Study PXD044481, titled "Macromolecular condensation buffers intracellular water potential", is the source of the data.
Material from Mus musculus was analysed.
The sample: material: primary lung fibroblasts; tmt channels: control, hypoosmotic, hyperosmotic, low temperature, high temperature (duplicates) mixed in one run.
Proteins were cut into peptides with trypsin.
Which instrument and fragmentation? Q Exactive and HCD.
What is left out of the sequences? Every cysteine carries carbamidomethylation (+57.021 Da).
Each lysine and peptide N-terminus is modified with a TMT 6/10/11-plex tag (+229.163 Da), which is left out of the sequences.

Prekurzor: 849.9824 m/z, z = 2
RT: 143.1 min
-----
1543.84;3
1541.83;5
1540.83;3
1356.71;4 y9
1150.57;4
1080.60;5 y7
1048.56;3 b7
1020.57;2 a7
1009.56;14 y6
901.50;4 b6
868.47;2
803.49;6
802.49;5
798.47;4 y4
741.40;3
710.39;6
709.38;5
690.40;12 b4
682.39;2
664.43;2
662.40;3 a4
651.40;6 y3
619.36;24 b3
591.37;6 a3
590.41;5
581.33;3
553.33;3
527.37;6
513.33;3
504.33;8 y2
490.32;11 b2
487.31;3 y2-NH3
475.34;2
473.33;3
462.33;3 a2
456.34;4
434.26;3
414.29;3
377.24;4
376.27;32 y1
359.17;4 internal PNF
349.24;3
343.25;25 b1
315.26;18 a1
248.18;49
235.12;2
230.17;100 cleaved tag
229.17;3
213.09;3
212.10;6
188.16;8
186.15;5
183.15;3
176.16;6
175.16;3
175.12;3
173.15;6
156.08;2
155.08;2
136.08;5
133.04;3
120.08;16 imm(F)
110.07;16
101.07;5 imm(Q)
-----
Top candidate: LFEAPNFFQK [confident, 99%]
Matched intensity: 60%; Bond coverage: 8 of 9; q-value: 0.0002; Organism: Mus musculus; Observed mass: 1697.950 Da; Order not fixed by the main ion series: P5-N6